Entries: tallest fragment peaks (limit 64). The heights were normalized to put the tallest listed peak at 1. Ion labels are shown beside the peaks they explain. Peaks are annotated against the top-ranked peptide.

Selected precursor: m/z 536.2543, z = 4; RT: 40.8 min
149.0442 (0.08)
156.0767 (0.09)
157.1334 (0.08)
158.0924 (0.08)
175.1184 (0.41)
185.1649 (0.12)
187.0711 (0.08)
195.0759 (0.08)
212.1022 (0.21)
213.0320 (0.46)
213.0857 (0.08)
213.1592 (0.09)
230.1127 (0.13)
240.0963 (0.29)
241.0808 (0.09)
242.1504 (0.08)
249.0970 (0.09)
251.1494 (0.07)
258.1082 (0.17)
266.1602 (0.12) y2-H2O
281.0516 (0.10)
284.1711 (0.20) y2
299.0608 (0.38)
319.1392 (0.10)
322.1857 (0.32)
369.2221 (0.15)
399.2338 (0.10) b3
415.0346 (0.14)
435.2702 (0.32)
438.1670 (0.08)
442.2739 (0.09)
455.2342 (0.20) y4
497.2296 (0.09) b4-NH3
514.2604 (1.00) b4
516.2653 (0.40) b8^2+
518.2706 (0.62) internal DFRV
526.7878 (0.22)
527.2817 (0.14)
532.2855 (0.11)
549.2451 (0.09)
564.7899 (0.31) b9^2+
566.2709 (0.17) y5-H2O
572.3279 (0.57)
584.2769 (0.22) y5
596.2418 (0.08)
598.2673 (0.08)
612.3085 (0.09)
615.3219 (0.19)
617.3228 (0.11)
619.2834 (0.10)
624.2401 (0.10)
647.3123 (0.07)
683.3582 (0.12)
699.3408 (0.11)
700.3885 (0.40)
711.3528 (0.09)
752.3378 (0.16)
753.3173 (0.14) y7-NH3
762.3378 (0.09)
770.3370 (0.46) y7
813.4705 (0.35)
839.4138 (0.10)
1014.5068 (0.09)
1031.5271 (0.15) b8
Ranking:
1. RLEDFRVDPPM[Oxidation]GEEGNHK | 0.90
Mods: oxidation on M11
Elemental formula: C90H140N28O31S
Calculated monoisotopic mass: 2140.9960 Da
Mass error: -3.7 ppm
Share of listed intensity explained: 35%
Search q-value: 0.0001
Organism: Homo sapiens
Neutral mass: 2140.988 Da
Order not fixed by the main ion series: R1-E3, F5-D8, P10-M11, G12-E13, G15-N16, H17-K18
Another precursor seems to contribute: QEIQHLFR/2 at m/z 535.79, with y1 (175.1184), b2 (258.1082), y2 (322.1857), y3 (435.2702), y4 (572.3279), y5 (700.3885), y6 (813.4705)

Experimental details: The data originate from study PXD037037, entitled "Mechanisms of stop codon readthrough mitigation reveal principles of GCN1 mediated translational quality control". The study's record names Caenorhabditis elegans and Homo sapiens. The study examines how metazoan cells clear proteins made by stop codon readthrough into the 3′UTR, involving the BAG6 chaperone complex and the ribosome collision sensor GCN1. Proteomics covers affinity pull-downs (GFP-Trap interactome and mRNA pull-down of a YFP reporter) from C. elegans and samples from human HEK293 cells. The enzyme used for digestion was trypsin. The instrument in this experiment was Q Exactive HF; ions were fragmented by HCD.